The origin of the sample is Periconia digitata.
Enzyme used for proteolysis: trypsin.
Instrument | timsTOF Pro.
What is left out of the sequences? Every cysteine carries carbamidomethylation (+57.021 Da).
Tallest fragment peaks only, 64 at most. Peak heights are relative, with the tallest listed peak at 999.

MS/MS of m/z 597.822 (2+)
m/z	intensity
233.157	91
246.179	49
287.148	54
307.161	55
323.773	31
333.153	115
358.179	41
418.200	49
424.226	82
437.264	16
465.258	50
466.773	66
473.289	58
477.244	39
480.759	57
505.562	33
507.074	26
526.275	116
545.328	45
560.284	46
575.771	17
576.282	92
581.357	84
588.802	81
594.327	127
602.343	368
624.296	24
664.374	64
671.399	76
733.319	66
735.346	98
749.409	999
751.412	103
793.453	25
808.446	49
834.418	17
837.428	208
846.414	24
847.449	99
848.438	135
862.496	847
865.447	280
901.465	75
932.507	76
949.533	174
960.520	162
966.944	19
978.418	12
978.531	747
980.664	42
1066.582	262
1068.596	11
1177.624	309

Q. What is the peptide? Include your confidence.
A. GAGFLFGADIVK
Confidence in the match: 99%
Other candidates: -

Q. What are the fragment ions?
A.
246.179  y2
333.153  b4
545.328  y5
602.343  y6
749.409  y7
862.496  y8
1066.582  y10

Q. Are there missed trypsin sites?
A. Zero missed sites.

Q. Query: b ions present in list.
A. b4.

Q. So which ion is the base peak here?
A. The ion y7 accounts for m/z 749.409: the last 7 residues (FGADIVK), charge 1+.

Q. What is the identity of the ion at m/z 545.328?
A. m/z 545.328: y5, the last 5 residues (ADIVK), charge 1+.